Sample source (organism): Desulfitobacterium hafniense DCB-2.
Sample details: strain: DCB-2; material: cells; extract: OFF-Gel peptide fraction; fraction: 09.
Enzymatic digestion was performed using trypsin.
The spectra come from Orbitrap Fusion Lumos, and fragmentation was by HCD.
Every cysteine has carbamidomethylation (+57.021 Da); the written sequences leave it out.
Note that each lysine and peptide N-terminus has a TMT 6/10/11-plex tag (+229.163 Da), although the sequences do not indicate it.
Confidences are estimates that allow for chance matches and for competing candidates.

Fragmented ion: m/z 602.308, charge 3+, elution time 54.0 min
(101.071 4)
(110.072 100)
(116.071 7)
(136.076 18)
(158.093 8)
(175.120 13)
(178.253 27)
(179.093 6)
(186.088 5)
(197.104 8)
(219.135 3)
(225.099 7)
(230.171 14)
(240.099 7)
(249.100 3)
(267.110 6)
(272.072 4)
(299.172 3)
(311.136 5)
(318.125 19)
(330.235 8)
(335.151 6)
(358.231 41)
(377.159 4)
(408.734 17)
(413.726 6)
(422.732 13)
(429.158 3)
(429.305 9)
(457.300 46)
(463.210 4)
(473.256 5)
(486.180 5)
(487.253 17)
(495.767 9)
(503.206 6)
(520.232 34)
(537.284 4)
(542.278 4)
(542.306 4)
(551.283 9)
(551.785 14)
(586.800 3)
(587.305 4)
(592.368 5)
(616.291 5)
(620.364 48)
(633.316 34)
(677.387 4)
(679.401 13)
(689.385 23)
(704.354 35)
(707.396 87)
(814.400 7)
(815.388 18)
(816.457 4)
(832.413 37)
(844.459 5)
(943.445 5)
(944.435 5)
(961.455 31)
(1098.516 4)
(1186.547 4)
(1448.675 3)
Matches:
#1 QVYSHEQALGQCR (confidence 0.99)
PTMs: only the fixed ones
Molecular formula: C73[13C]4H122N23[15N]O24S
Bond coverage: 12 of 12
Protein match: Prephenate dehydratase (pheA, B8G013)
Position in protein: 108-120
Order taken from the database: none
Matched peaks: 110.07 H immonium | 707.40 b4 | 620.36 b3 | 457.30 b2 | 358.23 b1 | 832.41 y7 | 704.35 y6 | 633.32 y5 | 520.23 y4 | 961.46 y8 | 689.39 b4-H2O | 318.13 y2-NH3 | 815.39 y7-NH3 | 136.08 Y immonium | 487.25 b6(2+) | 230.17 tag ion | 422.73 b5(2+) | 679.40 a4 | 175.12 y1 | 551.28 b7(2+) | 429.31 a2 | 197.10 internal SH-CO | 158.09 y1-NH3 | 330.24 a1 | 225.10 internal SH | 503.21 y4-NH3 | 335.15 y2 | 267.11 internal HE | 413.73 b5-H2O(2+) | 943.45 y8-H2O | 944.44 y8-NH3 | 844.46 b5 | 186.09 internal GQ | 592.37 a3 | 616.29 y5-NH3 | 816.46 a5 | 542.28 b7-H2O(2+) | 463.21 y3 | 1098.52 y9 | 587.31 b8(2+) isotope | 101.07 Q immonium | 586.80 b8(2+) | 299.17 internal LGQ | 249.10 internal HE-H2O